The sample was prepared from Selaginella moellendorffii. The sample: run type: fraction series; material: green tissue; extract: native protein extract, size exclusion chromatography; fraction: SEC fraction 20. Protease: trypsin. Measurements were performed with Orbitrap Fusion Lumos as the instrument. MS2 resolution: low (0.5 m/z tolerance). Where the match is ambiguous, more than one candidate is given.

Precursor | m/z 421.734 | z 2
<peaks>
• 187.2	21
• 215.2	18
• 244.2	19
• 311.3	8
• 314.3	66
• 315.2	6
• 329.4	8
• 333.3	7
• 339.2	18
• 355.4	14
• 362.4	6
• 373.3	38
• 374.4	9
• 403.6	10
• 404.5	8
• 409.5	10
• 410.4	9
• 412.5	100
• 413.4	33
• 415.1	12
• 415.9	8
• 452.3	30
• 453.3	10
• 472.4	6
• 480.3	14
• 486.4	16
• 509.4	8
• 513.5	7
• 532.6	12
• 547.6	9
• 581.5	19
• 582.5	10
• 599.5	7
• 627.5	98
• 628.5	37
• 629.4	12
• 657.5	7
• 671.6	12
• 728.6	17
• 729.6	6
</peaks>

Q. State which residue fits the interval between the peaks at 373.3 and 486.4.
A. The step is 113.1; leucine or isoleucine (L/I) has residue mass 113.1 and matches it.

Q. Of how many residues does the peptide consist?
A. The peptide is 7 residues long.

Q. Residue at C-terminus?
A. Lysine (K).

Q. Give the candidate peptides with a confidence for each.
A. ENILEPK
Posterior probability: 98%
Alternatives: none close

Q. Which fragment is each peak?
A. 244.2 -> b2 or y2, 329.4 -> a3, 339.2 -> b3-18, 373.3 -> y3, 374.4 -> y3 M+1, 412.5 -> p-18^2, 452.3 -> b4-18, 486.4 -> y4, 581.5 -> y5-18 or b5-18

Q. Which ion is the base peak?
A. The peak at m/z 412.5 comes from p-18^2, that is, the whole peptide after loss of water.

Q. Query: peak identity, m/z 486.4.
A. The m/z 486.4 peak is y4, meaning the last 4 residues (LEPK), charge 1+.

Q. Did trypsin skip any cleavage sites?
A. It has none.